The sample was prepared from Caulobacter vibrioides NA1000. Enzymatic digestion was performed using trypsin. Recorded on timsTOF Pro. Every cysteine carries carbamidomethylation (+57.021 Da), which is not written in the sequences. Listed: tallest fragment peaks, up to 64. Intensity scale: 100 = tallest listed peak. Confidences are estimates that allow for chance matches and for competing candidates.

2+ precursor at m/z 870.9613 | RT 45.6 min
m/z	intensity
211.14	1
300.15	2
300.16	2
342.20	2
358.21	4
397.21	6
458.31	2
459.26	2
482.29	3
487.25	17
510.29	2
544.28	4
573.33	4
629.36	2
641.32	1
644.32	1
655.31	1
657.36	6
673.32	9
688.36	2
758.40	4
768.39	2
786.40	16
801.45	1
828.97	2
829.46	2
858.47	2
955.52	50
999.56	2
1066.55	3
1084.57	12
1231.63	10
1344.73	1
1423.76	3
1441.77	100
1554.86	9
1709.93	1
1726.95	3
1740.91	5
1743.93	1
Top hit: GEIPIFEPGLDDLVAR [99%]
Mods: none | Elemental formula: C79H125N19O25 | Theoretical neutral mass: 1739.9094 Da | Share of listed intensity explained: 89% | Cleavages seen: 11 of 15 | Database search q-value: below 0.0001 | Precursor neutral mass: 1739.908 Da | Stretches of unproven order: G1-E2, L13-R16
Fragment assignments:
- 211.14: internal-IP
- 300.15: b3
- 358.21: internal-PIF
- 397.21: b4
- 458.31: y4
- 482.29: a5
- 487.25: internal-PIFE
- 510.29: b5
- 573.33: y5
- 629.36: a6
- 657.36: b6
- 688.36: y6
- 758.40: a7
- 768.39: b7-H2O
- 786.40: b7
- 801.45: y7
- 858.47: y8
- 955.52: y9
- 1066.55: y10-H2O
- 1084.57: y10
- 1231.63: y11
- 1344.73: y12
- 1423.76: y13-H2O
- 1441.77: y13
- 1554.86: y14
- 1740.91: p